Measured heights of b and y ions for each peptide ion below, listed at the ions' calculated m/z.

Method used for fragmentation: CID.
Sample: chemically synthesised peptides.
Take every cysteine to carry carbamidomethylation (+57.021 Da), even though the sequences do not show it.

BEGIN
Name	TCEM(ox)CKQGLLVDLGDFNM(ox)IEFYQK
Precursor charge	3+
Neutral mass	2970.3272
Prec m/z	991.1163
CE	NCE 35
# Product m/z	rel_int [%]	ion
974.47	100	y7
1194.02	29	b20 2+
942.42	26	b16 2+
1407.62	24	y11
726.32	22	b12 2+
827.43	22	y6
954.35	22	b7
585.30	21	y4
714.35	21	y5
1088.51	19	y8
1267.56	17	b21 2+
1350.60	17	y10
1336.61	16	b11
868.89	15	b15 2+
1129.50	13	b19 2+
438.23	12	y3
760.86	12	y12 2+
811.37	12	b14 2+
867.91	12	y14 2+
924.45	12	y15 2+
1124.45	12	b9
1235.58	12	y9
1237.54	11	b10
668.81	9	b11 2+
675.81	9	y10 2+
818.37	9	y13 2+
1073.53	9	y18 2+
619.27	8	b10 2+
782.86	8	b13 2+
1072.96	8	b18 2+
1413.12	8	b23 2+
1635.74	8	y13
826.29	7	b6
698.19	6	b5
1137.58	6	y19 2+
1349.09	5	b22 2+
1355.63	5	y22 2+
1520.71	5	y12
704.32	4	y11 2+
1011.37	4	b8
1217.59	4	y20 2+
1291.11	4	y21 2+
1451.63	4	b12
413.65	3	b6 2+
414.22	3	y6 2+
538.16	3	b4
544.76	3	y8 2+
562.73	3	b9 2+
980.99	3	y16 2+
1564.72	3	b13
1734.80	3	y14
487.74	2	y7 2+
506.19	2	b8 2+
618.29	2	y9 2+
999.44	2	b17 2+
1009.50	2	y17 2+
1621.74	2	b14
477.68	1	b7 2+
1435.65	1	y23 2+
1736.77	1	b15
END

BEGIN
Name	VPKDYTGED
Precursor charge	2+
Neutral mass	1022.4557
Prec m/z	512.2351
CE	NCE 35
# Product m/z	rel_int [%]	ion
462.70	100	y8 2+
445.72	55	b8 2+
924.39	25	y8
827.34	16	y7
890.43	11	b8
704.36	8	b6
761.38	7	b7
421.16	4	y4
603.31	4	b5
320.11	3	y3
440.25	3	b4
699.25	3	y6
197.13	2	b2
325.22	2	b3
584.22	2	y5
352.68	1	b6 2+
414.17	1	y7 2+
END

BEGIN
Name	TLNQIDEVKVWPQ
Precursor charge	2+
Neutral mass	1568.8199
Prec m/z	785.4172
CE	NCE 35
# Product m/z	rel_int [%]	ion
1326.71	100	b11
756.44	34	y6
657.37	33	y5
1000.51	28	y8
1140.63	28	b10
244.13	23	y2
685.35	18	b6
430.21	15	y3
678.35	15	y11 2+
712.38	13	b12 2+
913.46	13	b8
557.30	10	y9 2+
570.32	8	b5
814.39	8	b7
1113.59	8	y9
457.24	7	b4
1041.56	7	b9
529.28	5	y4
621.33	5	y10 2+
663.86	5	b11 2+
734.89	5	y12 2+
1241.65	5	y10
1355.70	5	y11
885.48	3	y7
443.25	2	y7 2+
521.28	2	b9 2+
END

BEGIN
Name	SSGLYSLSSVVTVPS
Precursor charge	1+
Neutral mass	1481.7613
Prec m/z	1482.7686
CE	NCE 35
# Product m/z	rel_int [%]	ion
1280.67	100	b13
1080.56	26	b11
975.54	8	y10
981.49	8	b10
1181.60	8	b12
795.39	5	b8
708.36	3	b7
END

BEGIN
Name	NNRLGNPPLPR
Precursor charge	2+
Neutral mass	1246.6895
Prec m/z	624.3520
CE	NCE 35
# Product m/z	rel_int [%]	ion
579.36	100	y5
976.53	60	b9
863.45	58	b8
669.34	55	b6
750.43	42	y7
488.77	22	b9 2+
510.31	22	y9 2+
567.33	18	y10 2+
385.19	17	b3
272.17	14	y2
482.31	12	y4
693.40	10	y6
432.23	8	b8 2+
537.30	8	b10 2+
1073.59	8	b10
383.70	7	b7 2+
498.28	6	b4
555.30	6	b5
229.09	5	b2
766.40	5	b7
375.72	4	y7 2+
1019.61	3	y9
290.18	1	y5 2+
335.17	1	b6 2+
END

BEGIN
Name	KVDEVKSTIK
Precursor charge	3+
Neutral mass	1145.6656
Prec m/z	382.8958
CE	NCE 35
# Product m/z	rel_int [%]	ion
338.22	100	y6 2+
509.79	41	y9 2+
472.24	15	b4
448.28	11	y4
393.72	9	b7 2+
460.26	9	y8 2+
147.11	6	y1
402.74	6	y7 2+
571.31	6	b5
343.20	4	b3
500.79	4	b9 2+
576.37	4	y5
288.69	2	y5 2+
END

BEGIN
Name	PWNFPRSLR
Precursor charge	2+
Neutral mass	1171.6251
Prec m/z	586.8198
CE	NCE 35
# Product m/z	rel_int [%]	ion
998.52	100	b8
284.14	79	b2
538.29	72	y8 2+
398.18	64	b3
798.40	39	b6
628.39	36	y5
375.24	31	y3
445.25	31	y7 2+
545.25	30	b4
175.12	28	y1
889.50	28	y7
885.44	21	b7
288.20	18	y2
388.23	16	y6 2+
775.46	16	y6
399.71	15	b6 2+
499.76	13	b8 2+
531.34	10	y4
314.70	4	y5 2+
443.22	4	b7 2+
1075.58	4	y8
266.17	3	y4 2+
642.30	3	b5
END

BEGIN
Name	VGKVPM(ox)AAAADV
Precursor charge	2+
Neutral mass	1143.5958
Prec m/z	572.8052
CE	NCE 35
# Product m/z	rel_int [%]	ion
514.27	100	b11 2+
456.75	71	b10 2+
384.26	53	b4
761.35	32	y8
912.50	24	b10
523.27	20	y11 2+
841.46	20	b9
770.42	19	b8
285.19	13	b3
421.23	11	b9 2+
233.11	9	y2
860.42	8	y9
375.19	6	y4
699.39	6	b7
494.76	5	y10 2+
517.26	5	y6
628.35	5	b6
385.72	4	b8 2+
1027.52	4	b11
304.15	3	y3
446.22	3	y5
481.31	3	b5
988.51	2	y10
1045.53	2	y11
664.30	1	y7
END

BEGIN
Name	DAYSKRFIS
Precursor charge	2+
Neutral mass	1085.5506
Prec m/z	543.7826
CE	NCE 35
# Product m/z	rel_int [%]	ion
486.27	100	y8 2+
450.75	72	y7 2+
737.43	45	y6
491.26	41	b8 2+
522.30	19	y4
650.40	15	y5
187.07	12	b2
350.13	11	b3
369.22	10	y6 2+
900.49	10	y7
434.72	9	b7 2+
437.17	8	b4
721.36	8	b6
325.70	5	y5 2+
868.43	5	b7
366.20	2	y3
219.13	1	y2
361.19	1	b6 2+
981.52	1	b8
END

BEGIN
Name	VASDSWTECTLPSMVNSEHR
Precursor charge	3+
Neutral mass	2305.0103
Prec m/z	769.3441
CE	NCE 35
# Product m/z	rel_int [%]	ion
1068.46	100	y18 2+
830.87	58	y14 2+
923.91	38	y15 2+
528.75	37	y9 2+
967.43	34	y16 2+
715.83	25	y12 2+
1056.49	18	y9
741.36	15	y6
646.28	14	b6
747.33	14	b7
642.30	12	y5
1024.94	12	y17 2+
959.44	9	y8
373.17	7	b4
585.29	7	y10 2+
780.35	6	y13 2+
1036.40	6	b9
460.20	5	b5
876.37	5	b8
258.14	4	b3
371.19	4	y6 2+
635.81	3	y11 2+
872.40	3	y7
1066.46	3	b19 2+
312.18	2	y2
441.22	2	y3
480.22	2	y8 2+
1103.98	2	y19 2+
1169.57	2	y10
1250.54	2	b11
264.63	1	y4 2+
END

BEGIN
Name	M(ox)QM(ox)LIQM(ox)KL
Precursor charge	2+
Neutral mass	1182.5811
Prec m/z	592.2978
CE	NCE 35
# Product m/z	rel_int [%]	ion
649.30	100	b5
535.29	97	y4
536.22	69	b4
407.23	49	y3
761.46	41	y6
908.49	41	y7
924.40	41	b7
648.37	38	y5
276.10	36	b2
777.36	33	b6
526.75	28	b8 2+
260.20	23	y2
423.14	21	b3
518.78	13	y8 2+
454.75	5	y7 2+
END

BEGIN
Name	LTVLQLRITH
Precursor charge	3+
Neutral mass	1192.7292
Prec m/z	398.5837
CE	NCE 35
# Product m/z	rel_int [%]	ion
490.31	100	y8 2+
540.83	16	y9 2+
440.77	12	y7 2+
215.14	10	b2
370.21	5	y3
384.23	4	y6 2+
156.08	2	y1
320.20	2	y5 2+
END

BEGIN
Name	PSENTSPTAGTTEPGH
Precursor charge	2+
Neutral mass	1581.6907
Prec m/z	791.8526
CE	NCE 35
# Product m/z	rel_int [%]	ion
967.45	100	y10
698.31	32	y7
1054.48	32	y11
310.15	30	y3
1273.55	25	b13
769.35	16	y8
616.26	15	b6
699.81	15	y14 2+
1269.57	13	y13
428.18	11	b4
743.33	10	y15 2+
641.29	7	y6
529.23	6	b5
870.40	6	y9
885.39	6	b9
1155.53	6	y12
540.24	5	y5
1427.63	4	b15
314.13	3	b3
439.19	3	y4
484.23	3	y10 2+
713.31	3	b7
814.36	3	b8
942.42	3	b10
1043.46	3	b11
527.74	2	y11 2+
635.29	2	y13 2+
1144.51	2	b12
1398.61	2	y14
END

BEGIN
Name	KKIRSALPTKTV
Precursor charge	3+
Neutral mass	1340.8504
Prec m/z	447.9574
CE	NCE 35
# Product m/z	rel_int [%]	ion
562.37	100	b10 2+
607.39	72	y11 2+
545.33	39	y5
498.32	36	b9 2+
399.27	34	b7 2+
219.13	22	y2
613.41	21	b5
543.34	18	y10 2+
797.54	17	b7
273.17	13	y5 2+
129.10	9	b2 2+
342.73	4	b6 2+
347.23	4	y3
370.28	4	b3
486.80	4	y9 2+
995.64	4	b9
307.21	3	b5 2+
329.71	3	y6 2+
526.38	3	b4
658.41	3	y6
684.45	3	b6
257.20	2	b2
185.64	1	b3 2+
365.23	1	y7 2+
END